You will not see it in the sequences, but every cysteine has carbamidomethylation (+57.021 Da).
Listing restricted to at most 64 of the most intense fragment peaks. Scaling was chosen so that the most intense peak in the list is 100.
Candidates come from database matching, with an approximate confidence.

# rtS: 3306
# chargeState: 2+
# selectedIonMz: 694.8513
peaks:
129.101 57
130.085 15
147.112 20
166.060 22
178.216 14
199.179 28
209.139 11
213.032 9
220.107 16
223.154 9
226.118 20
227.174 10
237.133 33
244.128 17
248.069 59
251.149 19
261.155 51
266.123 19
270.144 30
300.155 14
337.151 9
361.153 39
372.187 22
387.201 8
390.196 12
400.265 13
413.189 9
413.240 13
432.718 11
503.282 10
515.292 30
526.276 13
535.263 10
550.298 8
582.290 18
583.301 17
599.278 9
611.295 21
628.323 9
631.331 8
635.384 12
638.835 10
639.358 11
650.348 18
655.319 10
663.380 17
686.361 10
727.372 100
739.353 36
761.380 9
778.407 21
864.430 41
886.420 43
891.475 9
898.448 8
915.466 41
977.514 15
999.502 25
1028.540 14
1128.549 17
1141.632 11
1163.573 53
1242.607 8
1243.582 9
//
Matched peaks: 147.112 = y1; 261.155 = y2; 390.196 = y3; 503.282 = y4; 650.348 = y5; 778.407 = y6; 915.466 = y7; 1028.540 = y8; 1141.632 = y9; 248.069 = b2; 361.153 = b3; 611.295 = b5; 739.353 = b6; 886.420 = b7; 999.502 = b8; 1128.549 = b9; 129.101 = y1-H2O; 130.085 = y1-NH3; 244.128 = y2-NH3; 372.187 = y3-H2O; 761.380 = y6-NH3; 583.301 = a5; 413.189 = HQF internal; 526.276 = LHQF internal
Interpretation: SCLLHQFIENK, 99%
Molecular formula: C61H97N17O18S
Mass error: -2.7 ppm
Explained intensity: 46%
Protein match: Ras-related protein Rab-4B (RAB4B, P61018)
Taxon: Homo sapiens
Precursor neutral mass: 1387.688 Da

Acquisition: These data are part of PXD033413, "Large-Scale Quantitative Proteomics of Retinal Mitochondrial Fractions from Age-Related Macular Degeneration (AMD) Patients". Origin (species): Homo sapiens. Recorded for this sample: material: retinal pigment epithelium, organelle-enriched fraction; clinical group: no AMD (Minnesota Grading System stage 1). The proteins underwent trypsin digestion. Run on Orbitrap Fusion Lumos.